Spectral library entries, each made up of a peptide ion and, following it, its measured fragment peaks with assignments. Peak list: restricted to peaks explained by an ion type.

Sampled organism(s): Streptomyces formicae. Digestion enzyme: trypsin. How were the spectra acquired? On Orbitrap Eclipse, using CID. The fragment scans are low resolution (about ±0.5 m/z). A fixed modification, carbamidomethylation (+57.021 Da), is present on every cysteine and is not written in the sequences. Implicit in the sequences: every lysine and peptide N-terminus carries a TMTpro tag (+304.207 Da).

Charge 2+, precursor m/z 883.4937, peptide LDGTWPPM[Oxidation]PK
418.26 15 b1
451.32 12 y1
533.39 78 b2
548.40 77 y2
673.33 15 b4-18
691.37 51 b4
695.32 19 y3
792.42 12 y4
859.51 100 b5-18
889.52 72 y5
1075.68 9 y6
1218.60 50 b8
1219.57 11 b8 iso1
1233.65 49 y8
1348.60 12 y9
Estimated probability: 99%

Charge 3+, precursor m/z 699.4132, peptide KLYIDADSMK
369.27 8 b1^2
425.86 10 b2^2
451.34 17 y1
507.30 21 b3^2
563.84 28 b4^2
582.42 7 y2
621.58 100 b5^2
656.94 14 b6^2
669.38 36 y3
670.40 8 y3 iso1
714.39 34 b7^2
758.44 10 b8^2
784.48 6 y4
814.50 4 b9-18^2
823.40 5 b9^2
855.48 41 y5
856.34 6 y5 iso1
970.51 50 y6
1083.60 9 y7
1084.56 6 y7 iso1
1241.73 8 b5
1242.62 6 b5 iso1
1246.66 5 y8
1359.72 3 y9
Estimated probability: 99%

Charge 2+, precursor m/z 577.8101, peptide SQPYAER
175.08 20 y1
287.10 6 y2-17
358.10 10 y3-17
520.32 60 b2
568.82 91 prec-18^2
618.25 9 y5-17
635.33 29 y5
780.42 40 b4
851.44 43 b5
980.50 100 b6
981.46 15 b6 iso1
Estimated probability: 99%